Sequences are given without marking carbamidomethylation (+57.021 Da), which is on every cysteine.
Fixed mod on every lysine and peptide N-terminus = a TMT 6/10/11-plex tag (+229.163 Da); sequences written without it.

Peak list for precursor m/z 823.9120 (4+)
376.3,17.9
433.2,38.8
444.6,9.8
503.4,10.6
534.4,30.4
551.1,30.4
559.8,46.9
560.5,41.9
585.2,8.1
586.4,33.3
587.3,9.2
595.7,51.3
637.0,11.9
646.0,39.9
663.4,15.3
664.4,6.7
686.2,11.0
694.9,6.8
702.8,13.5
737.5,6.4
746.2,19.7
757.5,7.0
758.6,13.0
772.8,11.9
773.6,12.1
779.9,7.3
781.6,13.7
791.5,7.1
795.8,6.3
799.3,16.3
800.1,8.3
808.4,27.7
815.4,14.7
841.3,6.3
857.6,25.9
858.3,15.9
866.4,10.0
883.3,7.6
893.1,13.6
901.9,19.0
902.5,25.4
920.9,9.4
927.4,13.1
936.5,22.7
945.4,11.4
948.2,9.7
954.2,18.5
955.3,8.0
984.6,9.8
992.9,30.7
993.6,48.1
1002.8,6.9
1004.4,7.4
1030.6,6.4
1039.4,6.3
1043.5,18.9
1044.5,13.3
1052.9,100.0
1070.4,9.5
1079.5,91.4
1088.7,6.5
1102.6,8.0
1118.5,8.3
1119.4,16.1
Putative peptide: LSS[Phospho]FATSVAEDQSVASLTAPQTEETGK
Reliability: outside chance, 30%
Other possibilities: LS[Phospho]SFATSVAEDQSVASLTAPQTEETGK [outside chance, 30%]; LSSFATS[Phospho]VAEDQSVASLTAPQTEETGK [outside chance, 20%]; LSSFAT[Phospho]SVAEDQSVASLTAPQTEETGK [outside chance, 15%]
The site of the modification is ambiguous.
Organism: Mus musculus
Measured neutral mass: 3291.619 Da
Fragment matches (top candidate): 376.3: y1 | 433.2: y2 | 534.4: y3 | 559.8: y8^2 | 595.7: y9^2 | 646.0: y10^2 | 663.4: y4 | 664.4: y4 isotope | 746.2: y12^2 | 781.6: y13^2 | 815.4: b5 | 857.6: b14-H2O^2 | 901.9: b15^2 | 936.5: b16-H2O^2 | 945.4: b16^2 | 992.9: b17-H2O^2 | 1039.4: b19-H3PO4^2 | 1052.9: b18^2 | 1102.6: b8 | 1118.5: y8

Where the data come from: The specimen is from Mus musculus. Conditions of this sample: material: striatum; treatment: L-DOPA; extract: phosphopeptide enrichment (Fe-NTA). Proteolysis was carried out with trypsin. The peptide ions were fragmented by CID; the mass spectrometer was Orbitrap Fusion. Expect fragment mass errors of up to 0.5 m/z.